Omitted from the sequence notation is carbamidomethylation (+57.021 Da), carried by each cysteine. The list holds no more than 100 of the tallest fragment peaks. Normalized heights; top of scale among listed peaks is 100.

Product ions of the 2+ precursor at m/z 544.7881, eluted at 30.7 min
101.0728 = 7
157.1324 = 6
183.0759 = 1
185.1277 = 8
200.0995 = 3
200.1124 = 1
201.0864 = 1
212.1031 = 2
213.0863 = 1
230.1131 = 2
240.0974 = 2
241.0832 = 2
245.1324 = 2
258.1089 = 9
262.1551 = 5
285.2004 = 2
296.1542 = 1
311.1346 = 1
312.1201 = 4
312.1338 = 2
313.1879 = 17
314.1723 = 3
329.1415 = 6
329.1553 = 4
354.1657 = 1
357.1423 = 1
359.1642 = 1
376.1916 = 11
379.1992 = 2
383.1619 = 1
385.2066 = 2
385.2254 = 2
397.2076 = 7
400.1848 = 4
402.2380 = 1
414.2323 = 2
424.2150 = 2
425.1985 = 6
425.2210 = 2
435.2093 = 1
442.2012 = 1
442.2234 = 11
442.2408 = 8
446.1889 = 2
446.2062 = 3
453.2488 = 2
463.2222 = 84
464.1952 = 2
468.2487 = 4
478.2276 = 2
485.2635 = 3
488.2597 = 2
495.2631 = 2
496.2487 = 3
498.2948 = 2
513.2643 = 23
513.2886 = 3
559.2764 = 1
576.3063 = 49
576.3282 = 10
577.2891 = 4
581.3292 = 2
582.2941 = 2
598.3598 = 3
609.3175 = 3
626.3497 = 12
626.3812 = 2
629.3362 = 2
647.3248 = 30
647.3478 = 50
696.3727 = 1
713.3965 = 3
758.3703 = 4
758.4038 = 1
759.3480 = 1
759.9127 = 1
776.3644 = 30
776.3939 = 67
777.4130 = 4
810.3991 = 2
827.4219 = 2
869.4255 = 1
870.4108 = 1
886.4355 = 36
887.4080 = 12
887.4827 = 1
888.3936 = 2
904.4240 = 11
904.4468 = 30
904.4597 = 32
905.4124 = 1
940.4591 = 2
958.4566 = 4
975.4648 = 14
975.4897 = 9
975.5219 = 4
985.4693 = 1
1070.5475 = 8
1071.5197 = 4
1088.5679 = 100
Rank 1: LAQEAISNSR (99%)
Precursor error: -0.5 ppm
Measured neutral mass: 1087.562 Da
Ions assigned: 157.13 (a2+), 183.08 (int. EA-H2O), 185.13 (b2+), 201.09 (int. EA), 230.11 (int. QE-CO), 240.10 (int. QE-H2O), 258.11 (int. QE), 262.16 (y2+), 313.19 (b3+), 314.17 (int. EAI), 359.16 (y3-NH3+), 376.19 (y3+), 400.18 (int. AQEA), 414.23 (a4+), 424.22 (b4-H2O+), 425.20 (b4-NH3+), 442.22 (b4+), 446.21 (y4-NH3+), 463.22 (y4+), 495.26 (b5-H2O+), 496.25 (b5-NH3+), 513.26 (b5+), 559.28 (y5-NH3+), 576.31 (y5+), 609.32 (b6-NH3+), 626.35 (b6+), 629.34 (y6-H2O+), 647.35 (y6+), 713.40 (b7+), 758.37 (y7-H2O+), 759.35 (y7-NH3+), 776.39 (y7+), 810.40 (b8-NH3+), 827.42 (b8+), 886.44 (y8-H2O+), 887.41 (y8-NH3+), 904.45 (y8+), 958.46 (y9-NH3+), 975.49 (y9+), 1088.57 (p+)

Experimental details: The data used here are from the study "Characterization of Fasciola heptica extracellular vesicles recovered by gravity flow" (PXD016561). The origin of the sample is Fasciola hepatica. Experimental condition: material: extracellular vesicles from excretory-secretory products; time: adult stage, 5 h culture; extract: gravity flow dialysis isolation. The digesting enzyme was trypsin.